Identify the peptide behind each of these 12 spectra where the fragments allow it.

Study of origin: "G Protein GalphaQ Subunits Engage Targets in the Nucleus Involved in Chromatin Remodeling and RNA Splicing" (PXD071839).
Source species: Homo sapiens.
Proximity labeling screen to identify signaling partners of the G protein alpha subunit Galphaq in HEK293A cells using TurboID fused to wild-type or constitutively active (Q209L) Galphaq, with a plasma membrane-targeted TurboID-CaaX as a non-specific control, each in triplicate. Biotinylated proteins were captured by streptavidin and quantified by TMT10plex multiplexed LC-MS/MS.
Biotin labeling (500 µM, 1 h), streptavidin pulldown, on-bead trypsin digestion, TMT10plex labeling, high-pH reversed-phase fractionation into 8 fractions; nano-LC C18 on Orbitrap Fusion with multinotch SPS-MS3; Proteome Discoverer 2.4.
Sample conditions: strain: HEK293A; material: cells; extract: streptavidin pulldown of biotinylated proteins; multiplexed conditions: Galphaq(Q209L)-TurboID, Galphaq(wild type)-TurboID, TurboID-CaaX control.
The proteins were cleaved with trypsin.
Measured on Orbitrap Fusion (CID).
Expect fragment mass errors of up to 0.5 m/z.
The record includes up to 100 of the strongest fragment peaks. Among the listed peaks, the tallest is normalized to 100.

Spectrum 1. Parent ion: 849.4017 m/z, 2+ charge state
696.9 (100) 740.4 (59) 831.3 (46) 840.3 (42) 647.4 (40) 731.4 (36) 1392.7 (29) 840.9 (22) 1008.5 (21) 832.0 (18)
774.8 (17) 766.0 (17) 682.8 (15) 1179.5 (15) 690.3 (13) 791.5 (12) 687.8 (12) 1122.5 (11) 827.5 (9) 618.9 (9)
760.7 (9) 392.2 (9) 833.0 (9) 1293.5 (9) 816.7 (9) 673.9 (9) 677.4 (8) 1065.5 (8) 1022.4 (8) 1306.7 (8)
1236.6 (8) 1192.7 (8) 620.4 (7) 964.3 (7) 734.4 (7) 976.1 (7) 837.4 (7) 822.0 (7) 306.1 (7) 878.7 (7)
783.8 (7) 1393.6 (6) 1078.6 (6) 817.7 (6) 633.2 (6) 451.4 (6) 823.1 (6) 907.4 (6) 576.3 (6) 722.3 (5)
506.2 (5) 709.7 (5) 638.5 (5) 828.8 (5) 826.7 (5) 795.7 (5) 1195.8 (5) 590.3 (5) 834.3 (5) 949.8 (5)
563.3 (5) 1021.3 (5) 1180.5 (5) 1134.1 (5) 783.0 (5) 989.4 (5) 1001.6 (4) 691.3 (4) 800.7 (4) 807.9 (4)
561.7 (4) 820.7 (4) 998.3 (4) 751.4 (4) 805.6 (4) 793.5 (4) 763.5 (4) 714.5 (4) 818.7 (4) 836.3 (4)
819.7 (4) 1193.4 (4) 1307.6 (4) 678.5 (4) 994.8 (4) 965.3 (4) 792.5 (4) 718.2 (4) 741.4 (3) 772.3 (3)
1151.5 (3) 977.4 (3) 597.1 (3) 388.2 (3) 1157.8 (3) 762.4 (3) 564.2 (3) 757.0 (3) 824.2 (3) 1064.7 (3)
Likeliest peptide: [TMTpro]-SGGGGGGGGC[Carbamidomethyl]GGGGGVSSL 99%
Formula: C59[13C]7H109N21[15N]2O27S; Error: +7.6 ppm; Protein match: Keratin, type I cytoskeletal 10 (KRT10, P13645); Organism: Homo sapiens
Matched peaks: 306.1: y3, 392.2: b1, 563.3: b4, 576.3: y7, 620.4: b5, 633.2: y8, 677.4: b6, 678.5: b6+i, 690.3: y9, 691.3: y9+i, 734.4: b7, 791.5: b8, 792.5: b8+i, 840.3: prec-H2O^2, 907.4: y11, 1008.5: b10, 1065.5: b11, 1078.6: y14, 1122.5: b12, 1151.5: a13, 1179.5: b13, 1180.5: b13+i, 1236.6: b14, 1293.5: b15, 1392.7: b16, 1393.6: b16+i

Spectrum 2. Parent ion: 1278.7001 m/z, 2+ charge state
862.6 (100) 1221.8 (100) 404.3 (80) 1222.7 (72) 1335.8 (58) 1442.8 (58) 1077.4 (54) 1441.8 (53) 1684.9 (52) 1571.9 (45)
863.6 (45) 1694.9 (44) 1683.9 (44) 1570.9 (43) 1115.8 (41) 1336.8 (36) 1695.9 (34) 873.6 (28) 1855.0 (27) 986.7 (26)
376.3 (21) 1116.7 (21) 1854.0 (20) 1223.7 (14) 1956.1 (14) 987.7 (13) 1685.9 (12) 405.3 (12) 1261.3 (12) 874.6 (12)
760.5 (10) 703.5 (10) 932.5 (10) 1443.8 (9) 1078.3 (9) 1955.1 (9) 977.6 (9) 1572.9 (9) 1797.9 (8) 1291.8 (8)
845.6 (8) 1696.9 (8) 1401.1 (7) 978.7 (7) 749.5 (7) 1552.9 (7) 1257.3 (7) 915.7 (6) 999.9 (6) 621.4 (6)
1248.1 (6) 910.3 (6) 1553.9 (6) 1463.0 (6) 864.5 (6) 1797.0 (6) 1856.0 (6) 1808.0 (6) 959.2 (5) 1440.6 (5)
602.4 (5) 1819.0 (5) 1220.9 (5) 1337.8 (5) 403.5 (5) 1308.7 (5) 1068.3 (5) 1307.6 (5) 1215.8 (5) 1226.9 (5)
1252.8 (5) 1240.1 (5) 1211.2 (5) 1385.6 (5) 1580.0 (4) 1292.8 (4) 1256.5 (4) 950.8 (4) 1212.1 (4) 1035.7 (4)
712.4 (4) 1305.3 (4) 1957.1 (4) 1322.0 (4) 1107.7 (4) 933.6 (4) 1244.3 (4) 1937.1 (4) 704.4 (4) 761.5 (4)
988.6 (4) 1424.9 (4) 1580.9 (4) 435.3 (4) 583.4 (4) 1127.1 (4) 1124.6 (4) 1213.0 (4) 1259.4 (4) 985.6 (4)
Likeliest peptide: no confident match

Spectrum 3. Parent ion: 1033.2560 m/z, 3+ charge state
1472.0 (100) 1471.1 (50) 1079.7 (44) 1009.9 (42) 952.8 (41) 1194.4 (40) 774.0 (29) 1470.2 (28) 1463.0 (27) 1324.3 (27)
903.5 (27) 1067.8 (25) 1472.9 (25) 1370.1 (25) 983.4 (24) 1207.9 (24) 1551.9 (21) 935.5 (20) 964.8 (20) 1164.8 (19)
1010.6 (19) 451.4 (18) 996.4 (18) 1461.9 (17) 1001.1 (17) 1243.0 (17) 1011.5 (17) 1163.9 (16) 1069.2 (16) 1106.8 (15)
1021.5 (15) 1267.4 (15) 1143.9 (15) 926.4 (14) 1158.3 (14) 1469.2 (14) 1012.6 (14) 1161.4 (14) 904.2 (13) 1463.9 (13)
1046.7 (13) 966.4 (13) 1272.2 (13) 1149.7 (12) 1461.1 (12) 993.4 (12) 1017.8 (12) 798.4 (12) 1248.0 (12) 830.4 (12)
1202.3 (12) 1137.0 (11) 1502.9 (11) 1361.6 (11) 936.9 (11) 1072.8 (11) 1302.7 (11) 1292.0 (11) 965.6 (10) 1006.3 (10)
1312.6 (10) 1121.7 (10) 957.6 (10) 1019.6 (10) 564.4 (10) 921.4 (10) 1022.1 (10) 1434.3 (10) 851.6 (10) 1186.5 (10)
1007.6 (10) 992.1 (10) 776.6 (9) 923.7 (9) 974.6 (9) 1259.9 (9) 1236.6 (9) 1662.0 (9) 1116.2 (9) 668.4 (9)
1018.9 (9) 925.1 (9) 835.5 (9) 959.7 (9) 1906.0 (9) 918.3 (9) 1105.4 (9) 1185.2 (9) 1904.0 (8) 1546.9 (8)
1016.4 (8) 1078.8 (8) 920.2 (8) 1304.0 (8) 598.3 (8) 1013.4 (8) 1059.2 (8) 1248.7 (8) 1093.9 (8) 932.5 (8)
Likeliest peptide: [TMTpro]-NK[TMTpro]LN[Deamidated]DLEDALQQAK[TMTpro]EDLAR 90% / [TMTpro]-N[Deamidated]K[TMTpro]LNDLEDALQQAK[TMTpro]EDLAR 10%
These differ only in where the modification sits.
Formula: C115[13C]21H228N30[15N]6O44; Error: +7.3 ppm; Protein match: Keratin, type II cytoskeletal 1 (KRT1, P04264); Organism: Homo sapiens
Matched peaks for the leading candidate: 774.0: y11^2, 776.6: b8^2, 851.6: b2, 932.5: b11^2, 952.8: y14^2, 964.8: b3, 965.6: b3+i, 1009.9: y15^2, 1067.8: y16^2, 1079.7: b4, 1106.8: y7, 1194.4: b5, 1248.7: b14^2, 1546.9: y11, 1551.9: b8, 1662.0: y12, 1904.0: y14

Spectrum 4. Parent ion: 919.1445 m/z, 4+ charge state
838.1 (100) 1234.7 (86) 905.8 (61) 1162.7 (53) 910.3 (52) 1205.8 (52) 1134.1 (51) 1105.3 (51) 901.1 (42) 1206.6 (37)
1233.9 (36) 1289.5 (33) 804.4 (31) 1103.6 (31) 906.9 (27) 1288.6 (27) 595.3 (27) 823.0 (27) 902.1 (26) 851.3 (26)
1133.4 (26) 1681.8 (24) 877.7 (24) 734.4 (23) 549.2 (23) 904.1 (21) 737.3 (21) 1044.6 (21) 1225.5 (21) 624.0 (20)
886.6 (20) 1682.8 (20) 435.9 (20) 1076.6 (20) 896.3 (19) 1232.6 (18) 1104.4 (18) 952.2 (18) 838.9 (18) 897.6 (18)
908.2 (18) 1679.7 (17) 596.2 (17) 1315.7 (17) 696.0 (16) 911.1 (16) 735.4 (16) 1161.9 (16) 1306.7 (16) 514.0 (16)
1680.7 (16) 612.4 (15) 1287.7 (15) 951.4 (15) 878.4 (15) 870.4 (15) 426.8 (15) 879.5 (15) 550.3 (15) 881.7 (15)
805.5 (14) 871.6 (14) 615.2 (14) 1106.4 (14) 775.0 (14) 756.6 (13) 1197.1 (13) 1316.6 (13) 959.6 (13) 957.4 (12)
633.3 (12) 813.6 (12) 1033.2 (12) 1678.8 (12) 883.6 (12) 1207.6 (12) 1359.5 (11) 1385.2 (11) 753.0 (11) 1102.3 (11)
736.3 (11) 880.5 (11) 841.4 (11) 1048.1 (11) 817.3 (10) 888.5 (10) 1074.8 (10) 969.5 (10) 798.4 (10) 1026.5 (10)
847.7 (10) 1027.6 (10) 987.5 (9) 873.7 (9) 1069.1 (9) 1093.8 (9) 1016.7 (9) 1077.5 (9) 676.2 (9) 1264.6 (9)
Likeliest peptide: [TMTpro]-GSYGSGGSSYGSGGGSYGSGGGGGGH[Carbamidomethyl]GSYGSGSSSGGYR 55%
Matched peaks: 612.4: b3, 804.4: y28^3, 813.6: b6, 870.4: b7, 951.4: y22^2, 957.4: b8, 987.5: b20^2, 1026.5: b9-H2O, 1033.2: y23^2, 1044.6: b9 or b22^2, 1076.6: y24^2, 1105.3: y25^2, 1133.4: y26^2, 1205.8: y28^2, 1233.9: y29^2, 1264.6: b11, 1315.7: y30^2

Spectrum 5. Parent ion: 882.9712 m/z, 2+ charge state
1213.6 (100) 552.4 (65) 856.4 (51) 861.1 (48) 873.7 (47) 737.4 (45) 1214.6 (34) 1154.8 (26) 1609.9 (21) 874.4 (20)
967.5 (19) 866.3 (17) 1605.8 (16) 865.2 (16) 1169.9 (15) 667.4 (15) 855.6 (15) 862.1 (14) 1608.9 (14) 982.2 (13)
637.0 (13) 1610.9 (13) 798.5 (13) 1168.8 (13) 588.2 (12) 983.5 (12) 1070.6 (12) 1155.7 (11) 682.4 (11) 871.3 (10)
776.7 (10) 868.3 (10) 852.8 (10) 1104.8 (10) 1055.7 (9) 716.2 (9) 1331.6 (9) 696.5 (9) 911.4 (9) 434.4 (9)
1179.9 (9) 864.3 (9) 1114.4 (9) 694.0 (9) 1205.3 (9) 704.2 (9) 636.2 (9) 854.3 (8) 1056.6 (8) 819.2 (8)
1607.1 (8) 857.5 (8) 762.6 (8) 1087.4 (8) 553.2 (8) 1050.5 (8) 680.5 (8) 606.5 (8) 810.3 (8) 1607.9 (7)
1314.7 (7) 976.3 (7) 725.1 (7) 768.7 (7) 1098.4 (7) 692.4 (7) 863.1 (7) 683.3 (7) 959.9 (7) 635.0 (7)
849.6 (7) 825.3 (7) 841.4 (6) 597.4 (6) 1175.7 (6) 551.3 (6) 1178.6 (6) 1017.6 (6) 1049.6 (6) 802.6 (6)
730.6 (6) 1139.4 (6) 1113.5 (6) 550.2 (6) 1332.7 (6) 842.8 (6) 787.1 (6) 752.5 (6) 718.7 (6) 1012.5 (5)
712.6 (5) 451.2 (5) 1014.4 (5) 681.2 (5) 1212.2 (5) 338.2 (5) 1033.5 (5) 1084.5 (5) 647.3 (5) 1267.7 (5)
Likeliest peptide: [TMTpro]-EYQELMN[Deamidated]TK[TMTpro] 99%
Formula: C65[13C]14H127N13[15N]4O25S; Error: +1.0 ppm; Protein match: Keratin, type II cytoskeletal 5 (KRT5, P13647); Organism: Homo sapiens
Matched peaks: 434.4: b1 or y1-NH3, 451.2: y1, 552.4: y2, 597.4: b2, 667.4: y3, 798.5: y4, 854.3: b4, 873.7: prec-H2O^2, 967.5: b5, 1070.6: a6, 1168.8: y7, 1213.6: b7, 1214.6: b7+i, 1331.6: y8, 1332.7: y8+i

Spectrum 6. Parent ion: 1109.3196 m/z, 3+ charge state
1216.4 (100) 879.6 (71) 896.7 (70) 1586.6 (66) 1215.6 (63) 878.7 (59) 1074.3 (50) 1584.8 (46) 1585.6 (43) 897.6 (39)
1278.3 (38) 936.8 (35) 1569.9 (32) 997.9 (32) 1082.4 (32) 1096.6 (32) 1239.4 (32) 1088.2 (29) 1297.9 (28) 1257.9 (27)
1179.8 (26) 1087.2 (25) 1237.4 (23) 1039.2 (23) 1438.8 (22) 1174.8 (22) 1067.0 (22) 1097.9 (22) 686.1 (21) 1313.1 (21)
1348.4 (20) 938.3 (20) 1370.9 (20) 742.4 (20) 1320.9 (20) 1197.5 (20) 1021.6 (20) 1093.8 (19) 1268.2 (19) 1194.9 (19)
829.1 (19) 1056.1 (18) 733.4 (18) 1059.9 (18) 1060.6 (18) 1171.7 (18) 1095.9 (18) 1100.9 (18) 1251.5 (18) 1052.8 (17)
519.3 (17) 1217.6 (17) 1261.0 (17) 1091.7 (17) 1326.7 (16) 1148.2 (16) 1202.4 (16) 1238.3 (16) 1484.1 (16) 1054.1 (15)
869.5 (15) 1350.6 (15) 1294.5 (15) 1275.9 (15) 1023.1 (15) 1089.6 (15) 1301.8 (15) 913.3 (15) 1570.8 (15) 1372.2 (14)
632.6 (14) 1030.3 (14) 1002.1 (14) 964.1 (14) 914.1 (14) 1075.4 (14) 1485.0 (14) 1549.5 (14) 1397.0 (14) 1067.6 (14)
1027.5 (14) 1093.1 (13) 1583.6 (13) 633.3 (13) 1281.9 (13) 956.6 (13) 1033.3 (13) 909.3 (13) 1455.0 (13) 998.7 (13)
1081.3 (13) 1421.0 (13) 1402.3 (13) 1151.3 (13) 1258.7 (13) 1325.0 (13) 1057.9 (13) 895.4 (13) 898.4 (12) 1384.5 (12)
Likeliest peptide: [TMTpro]-TIITYPWFQN[Deamidated]SSVILFLNK[TMTpro]K[TMTpro] 85%
Formula: C141[13C]21H252N28[15N]6O39; Error: +1.9 ppm
Matched peaks: 519.3: b2, 632.6: b3, 829.1: b11^2, 878.7: b5-H2O or y10^2, 896.7: b5, 897.6: b5+i, 936.8: y11^2, 997.9: y3, 1074.3: y13^2, 1093.8: y4-NH3, 1179.8: b7, 1215.6: y15^2, 1257.9: y5, 1258.7: y5+i, 1326.7: b8, 1370.9: y6, 1455.0: b9, 1484.1: y7, 1485.0: y7+i, 1569.9: b10, 1570.8: b10+i

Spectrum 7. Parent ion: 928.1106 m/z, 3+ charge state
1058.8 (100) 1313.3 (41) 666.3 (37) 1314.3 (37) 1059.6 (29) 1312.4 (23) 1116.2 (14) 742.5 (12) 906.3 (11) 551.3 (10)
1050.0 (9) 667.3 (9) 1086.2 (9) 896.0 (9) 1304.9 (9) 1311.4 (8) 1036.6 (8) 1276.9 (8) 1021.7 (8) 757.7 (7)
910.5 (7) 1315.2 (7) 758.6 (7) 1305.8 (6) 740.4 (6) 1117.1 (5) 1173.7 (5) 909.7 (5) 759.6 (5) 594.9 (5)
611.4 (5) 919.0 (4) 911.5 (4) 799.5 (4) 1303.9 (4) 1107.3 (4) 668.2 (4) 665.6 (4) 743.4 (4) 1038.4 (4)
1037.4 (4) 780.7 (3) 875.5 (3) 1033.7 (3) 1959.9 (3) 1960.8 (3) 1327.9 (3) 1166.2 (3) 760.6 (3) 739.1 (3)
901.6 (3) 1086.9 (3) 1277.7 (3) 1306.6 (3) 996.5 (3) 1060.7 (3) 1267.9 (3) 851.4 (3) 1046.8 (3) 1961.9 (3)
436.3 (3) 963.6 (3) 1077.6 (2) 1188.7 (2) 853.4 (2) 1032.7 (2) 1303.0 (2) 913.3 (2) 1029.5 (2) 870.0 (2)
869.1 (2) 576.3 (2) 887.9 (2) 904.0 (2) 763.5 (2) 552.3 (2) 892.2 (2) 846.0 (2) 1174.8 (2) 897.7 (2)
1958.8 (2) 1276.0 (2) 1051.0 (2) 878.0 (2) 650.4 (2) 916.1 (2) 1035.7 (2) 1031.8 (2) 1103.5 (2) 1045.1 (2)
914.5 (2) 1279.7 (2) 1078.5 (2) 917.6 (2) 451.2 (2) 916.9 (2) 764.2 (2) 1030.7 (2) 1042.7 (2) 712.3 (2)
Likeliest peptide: [TMTpro]-MDDPTVNWSNERYEEC[Carbamidomethyl]K[TMTpro] isolated at M+1 85%
Formula: C106[13C]14H183N27[15N]4O40S2; Protein match: Eukaryotic peptide chain release factor GTP-binding subunit ERF3A (GSPT1, P15170); Organism: Homo sapiens
Matched peaks: 436.3: b1, 551.3: b2, 552.3: b2+i, 594.9: y6^2, 611.4: y2, 666.3: b3, 667.3: b3+i, 740.4: y3, 763.5: b4, 851.4: y4-H2O, 875.5: b12^2, 963.6: b6, 1021.7: b14^2, 1058.8: y14^2, 1077.6: b7, 1078.5: b7+i, 1086.2: b15^2, 1116.2: y15^2, 1166.2: b16^2, 1173.7: y16^2, 1188.7: y6

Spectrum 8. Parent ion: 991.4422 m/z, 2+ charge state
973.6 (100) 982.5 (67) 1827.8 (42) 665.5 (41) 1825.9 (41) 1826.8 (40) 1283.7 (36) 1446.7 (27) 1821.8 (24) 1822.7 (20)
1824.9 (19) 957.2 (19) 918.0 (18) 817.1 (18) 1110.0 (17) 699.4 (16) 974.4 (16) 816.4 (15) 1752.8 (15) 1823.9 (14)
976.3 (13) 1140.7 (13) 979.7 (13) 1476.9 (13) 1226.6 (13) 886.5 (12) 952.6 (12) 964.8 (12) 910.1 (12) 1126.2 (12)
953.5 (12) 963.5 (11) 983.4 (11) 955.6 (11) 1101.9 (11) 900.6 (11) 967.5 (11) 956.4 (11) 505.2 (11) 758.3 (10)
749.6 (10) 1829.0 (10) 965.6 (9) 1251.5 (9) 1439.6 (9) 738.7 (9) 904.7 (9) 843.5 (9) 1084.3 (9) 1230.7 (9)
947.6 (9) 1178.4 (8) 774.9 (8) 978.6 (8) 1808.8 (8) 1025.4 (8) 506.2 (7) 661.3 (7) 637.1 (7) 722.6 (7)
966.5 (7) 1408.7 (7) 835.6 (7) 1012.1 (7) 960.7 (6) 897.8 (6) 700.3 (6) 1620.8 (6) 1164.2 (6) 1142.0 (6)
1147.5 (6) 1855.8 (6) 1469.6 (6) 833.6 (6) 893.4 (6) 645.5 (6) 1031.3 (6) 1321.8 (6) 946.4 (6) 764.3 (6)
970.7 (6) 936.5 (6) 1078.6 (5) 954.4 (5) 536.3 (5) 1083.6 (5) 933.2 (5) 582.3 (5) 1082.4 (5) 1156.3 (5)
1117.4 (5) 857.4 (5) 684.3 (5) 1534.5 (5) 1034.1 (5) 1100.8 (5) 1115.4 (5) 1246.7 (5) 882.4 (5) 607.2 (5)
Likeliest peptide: [TMTpro]-GSSYGSGGGSYGSGGGGGGGR 99%
Formula: C73[13C]7H121N25[15N]2O32; Error: -7.5 ppm; Protein match: Keratin, type II cytoskeletal 1 (KRT1, P04264); Organism: Homo sapiens
Matched peaks: 536.3: b3, 661.3: y9, 699.4: b4, 843.5: b6, 882.4: b7-H2O, 900.6: b7, 982.5: prec-H2O^2, 1083.6: b10-H2O, 1226.6: y16, 1246.7: b11-H2O, 1283.7: y17, 1321.8: b12, 1408.7: b13, 1446.7: y18, 1620.8: y20

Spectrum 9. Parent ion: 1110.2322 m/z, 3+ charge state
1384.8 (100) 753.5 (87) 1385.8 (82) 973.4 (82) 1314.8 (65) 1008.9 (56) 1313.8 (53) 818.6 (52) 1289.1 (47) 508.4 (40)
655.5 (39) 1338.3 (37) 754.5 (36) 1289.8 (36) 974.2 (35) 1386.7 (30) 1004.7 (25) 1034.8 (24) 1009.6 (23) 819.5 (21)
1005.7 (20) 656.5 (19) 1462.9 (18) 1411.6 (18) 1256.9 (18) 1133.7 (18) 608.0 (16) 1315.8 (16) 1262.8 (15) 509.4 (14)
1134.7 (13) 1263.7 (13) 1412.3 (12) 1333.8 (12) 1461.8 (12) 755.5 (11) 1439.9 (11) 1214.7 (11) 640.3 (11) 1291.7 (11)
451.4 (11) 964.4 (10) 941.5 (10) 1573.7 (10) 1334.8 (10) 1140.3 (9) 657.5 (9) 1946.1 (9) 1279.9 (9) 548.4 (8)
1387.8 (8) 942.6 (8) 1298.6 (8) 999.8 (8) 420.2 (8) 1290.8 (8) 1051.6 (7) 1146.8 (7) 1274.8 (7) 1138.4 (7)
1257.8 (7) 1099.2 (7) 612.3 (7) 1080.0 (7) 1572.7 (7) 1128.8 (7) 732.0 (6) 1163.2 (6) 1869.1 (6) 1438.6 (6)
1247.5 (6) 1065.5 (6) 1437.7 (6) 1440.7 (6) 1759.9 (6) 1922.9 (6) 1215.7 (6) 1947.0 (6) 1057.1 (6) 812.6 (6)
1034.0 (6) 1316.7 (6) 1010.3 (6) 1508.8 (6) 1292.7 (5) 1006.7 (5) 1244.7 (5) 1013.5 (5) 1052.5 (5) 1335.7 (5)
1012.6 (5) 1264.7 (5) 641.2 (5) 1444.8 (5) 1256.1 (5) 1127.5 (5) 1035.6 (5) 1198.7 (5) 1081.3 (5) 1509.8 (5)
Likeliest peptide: [TMTpro]-N[Deamidated]GYIPSNYVAPADSIQAEEWYFGK[TMTpro] 95%
Formula: C142[13C]14H224N30[15N]4O46; Error: +4.9 ppm; Protein match: Tyrosine-protein kinase Yes (YES1, P07947); Organism: Homo sapiens
Matched peaks: 420.2: b1, 451.4: y1, 508.4: y2, 509.4: y2+i, 608.0: b8^2, 612.3: a3, 640.3: b3, 641.2: b3+i, 655.5: y3, 656.5: y3+i, 753.5: b4, 754.5: b4+i, 818.6: y4, 819.5: y4+i, 973.4: y14^2, 1004.7: y5, 1005.7: y5+i, 1008.9: y15^2, 1051.6: b7, 1052.5: b7+i, 1133.7: y6, 1134.7: y6+i, 1163.2: b19^2, 1214.7: b8, 1215.7: b8+i, 1244.7: y7-H2O, 1262.8: y7, 1263.7: y7+i, 1279.9: y20-H2O^2, 1289.1: y20^2, 1313.8: b9, 1333.8: y8, 1334.8: y8+i, 1384.8: b10, 1385.8: b10+i, 1411.6: b22^2, 1439.9: b23^2, 1444.8: y9-NH3, 1461.8: y9, 1759.9: y12-NH3

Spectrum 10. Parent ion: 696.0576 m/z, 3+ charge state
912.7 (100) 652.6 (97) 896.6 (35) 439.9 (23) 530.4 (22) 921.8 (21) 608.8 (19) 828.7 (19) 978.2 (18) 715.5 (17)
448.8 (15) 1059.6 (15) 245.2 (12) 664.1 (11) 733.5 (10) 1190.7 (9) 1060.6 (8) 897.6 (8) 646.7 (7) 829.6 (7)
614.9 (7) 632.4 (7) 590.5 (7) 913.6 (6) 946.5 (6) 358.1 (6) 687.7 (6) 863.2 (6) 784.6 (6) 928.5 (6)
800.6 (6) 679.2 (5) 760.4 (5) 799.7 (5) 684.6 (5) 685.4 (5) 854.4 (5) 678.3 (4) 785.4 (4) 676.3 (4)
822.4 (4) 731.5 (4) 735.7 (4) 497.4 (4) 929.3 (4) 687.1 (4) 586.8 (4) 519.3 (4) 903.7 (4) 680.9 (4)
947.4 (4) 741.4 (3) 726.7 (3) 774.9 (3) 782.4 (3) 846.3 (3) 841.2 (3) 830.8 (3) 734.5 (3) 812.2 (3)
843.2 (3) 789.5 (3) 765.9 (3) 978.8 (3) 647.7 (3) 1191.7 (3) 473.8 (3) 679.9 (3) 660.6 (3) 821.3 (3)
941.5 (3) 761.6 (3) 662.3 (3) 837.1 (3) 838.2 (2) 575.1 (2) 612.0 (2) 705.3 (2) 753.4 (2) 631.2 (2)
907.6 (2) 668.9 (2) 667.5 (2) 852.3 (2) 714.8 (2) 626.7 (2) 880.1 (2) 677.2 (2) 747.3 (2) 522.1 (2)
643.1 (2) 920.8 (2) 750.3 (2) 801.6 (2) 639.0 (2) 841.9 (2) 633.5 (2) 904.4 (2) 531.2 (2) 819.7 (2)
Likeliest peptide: [TMTpro]-TIITYPWFQNSSVIL 90%
Formula: C94[13C]7H153N19[15N]2O26; Error: +1.8 ppm
Matched peaks: 245.2: y2, 448.8: b5^2, 519.3: b2, 664.1: b8^2, 715.5: b4-H2O, 733.5: b4, 734.5: b4+i, 760.4: y7, 761.6: y7+i, 828.7: b11^2, 896.6: b5, 897.6: b5+i, 907.6: y8, 912.7: b13-H2O^2, 921.8: b13^2, 978.2: b14^2, 1190.7: y10, 1191.7: y10+i

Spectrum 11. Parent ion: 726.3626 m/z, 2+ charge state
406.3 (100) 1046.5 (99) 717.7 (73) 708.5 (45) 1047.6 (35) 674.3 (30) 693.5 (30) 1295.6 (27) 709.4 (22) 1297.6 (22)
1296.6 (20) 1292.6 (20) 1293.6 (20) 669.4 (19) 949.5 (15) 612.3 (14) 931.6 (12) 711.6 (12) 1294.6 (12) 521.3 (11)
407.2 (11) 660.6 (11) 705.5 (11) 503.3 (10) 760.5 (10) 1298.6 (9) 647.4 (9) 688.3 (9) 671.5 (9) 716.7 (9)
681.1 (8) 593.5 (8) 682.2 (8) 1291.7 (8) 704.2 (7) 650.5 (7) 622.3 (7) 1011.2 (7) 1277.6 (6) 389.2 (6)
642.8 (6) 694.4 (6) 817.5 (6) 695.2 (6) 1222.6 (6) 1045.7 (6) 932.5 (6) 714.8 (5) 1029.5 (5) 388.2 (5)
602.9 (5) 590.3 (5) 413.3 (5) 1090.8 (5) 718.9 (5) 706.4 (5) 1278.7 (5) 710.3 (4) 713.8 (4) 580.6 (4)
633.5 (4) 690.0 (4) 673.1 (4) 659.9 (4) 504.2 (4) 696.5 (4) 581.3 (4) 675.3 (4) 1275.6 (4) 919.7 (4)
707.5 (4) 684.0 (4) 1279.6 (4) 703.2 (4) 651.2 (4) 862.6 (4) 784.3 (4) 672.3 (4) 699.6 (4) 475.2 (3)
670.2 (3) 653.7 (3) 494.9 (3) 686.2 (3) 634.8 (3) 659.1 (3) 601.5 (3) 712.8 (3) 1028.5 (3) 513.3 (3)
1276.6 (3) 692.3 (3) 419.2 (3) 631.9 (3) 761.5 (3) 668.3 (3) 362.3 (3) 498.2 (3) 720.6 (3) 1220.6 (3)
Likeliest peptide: [TMTpro]-GGGGGGLGNN[Deamidated]GSSR 99%
Formula: C50[13C]7H95N19[15N]2O23; Error: +1.5 ppm; Protein match: Zinc finger and BTB domain-containing protein 10 (ZBTB10, Q96DT7); Organism: Homo sapiens
Matched peaks: 362.3: b1, 388.2: y4-H2O, 389.2: y4-NH3, 406.3: y4, 407.2: y4+i, 419.2: b2, 503.3: y5-H2O, 521.3: y5, 590.3: b5, 647.4: b6, 674.3: y7-H2O, 692.3: y7, 717.7: prec-H2O^2, 760.5: b7, 761.5: b7+i, 817.5: b8, 931.6: b9, 932.5: b9+i, 1028.5: b10-H2O, 1029.5: b10-NH3, 1046.5: b10, 1047.6: b10+i, 1277.6: b13, 1278.7: b13+i

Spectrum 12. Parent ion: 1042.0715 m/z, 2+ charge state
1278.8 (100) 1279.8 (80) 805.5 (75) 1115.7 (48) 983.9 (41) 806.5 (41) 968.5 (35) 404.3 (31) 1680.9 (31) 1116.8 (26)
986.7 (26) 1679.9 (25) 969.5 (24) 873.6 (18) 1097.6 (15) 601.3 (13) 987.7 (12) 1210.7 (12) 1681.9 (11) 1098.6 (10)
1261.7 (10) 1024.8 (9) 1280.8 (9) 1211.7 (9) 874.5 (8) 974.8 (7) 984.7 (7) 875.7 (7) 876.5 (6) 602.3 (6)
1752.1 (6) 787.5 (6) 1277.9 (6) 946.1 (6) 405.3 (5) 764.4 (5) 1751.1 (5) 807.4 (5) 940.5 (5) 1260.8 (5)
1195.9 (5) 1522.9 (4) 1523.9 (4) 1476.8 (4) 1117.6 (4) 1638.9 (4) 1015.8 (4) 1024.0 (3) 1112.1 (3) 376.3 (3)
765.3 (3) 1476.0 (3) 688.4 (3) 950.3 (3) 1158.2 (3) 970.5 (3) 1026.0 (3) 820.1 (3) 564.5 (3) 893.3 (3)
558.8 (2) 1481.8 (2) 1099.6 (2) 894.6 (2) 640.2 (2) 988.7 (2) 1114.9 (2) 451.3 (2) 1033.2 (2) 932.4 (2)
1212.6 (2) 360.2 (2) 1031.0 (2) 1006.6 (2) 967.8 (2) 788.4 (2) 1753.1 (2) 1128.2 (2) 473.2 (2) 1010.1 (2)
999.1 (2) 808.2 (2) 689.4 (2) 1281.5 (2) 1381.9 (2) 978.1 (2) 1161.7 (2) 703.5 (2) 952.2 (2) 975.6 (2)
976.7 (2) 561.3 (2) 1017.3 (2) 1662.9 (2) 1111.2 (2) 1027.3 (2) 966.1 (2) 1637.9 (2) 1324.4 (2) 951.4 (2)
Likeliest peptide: [TMTpro]-VPTTGIIEYPFDLQSV 99%
Formula: C91[13C]7H152N18[15N]2O29; Error: +3.6 ppm; Protein match: Guanine nucleotide-binding protein G(q) subunit alpha (GNAQ, P50148); Organism: Homo sapiens
Matched peaks: 376.3: a1, 404.3: b1, 405.3: b1+i, 561.3: y5, 703.5: b4, 787.5: y7-H2O, 805.5: y7, 806.5: y7+i, 873.6: b6, 874.5: b6+i, 968.5: y8, 969.5: y8+i, 986.7: b7, 987.7: b7+i, 1033.2: prec-H2O^2, 1097.6: y9, 1098.6: y9+i, 1115.7: b8, 1116.8: b8+i, 1210.7: y10, 1211.7: y10+i, 1260.8: b9-H2O, 1278.8: b9, 1279.8: b9+i, 1481.8: y13, 1522.9: b11, 1523.9: b11+i, 1637.9: b12, 1679.9: y15, 1680.9: y15+i, 1751.1: b13, 1752.1: b13+i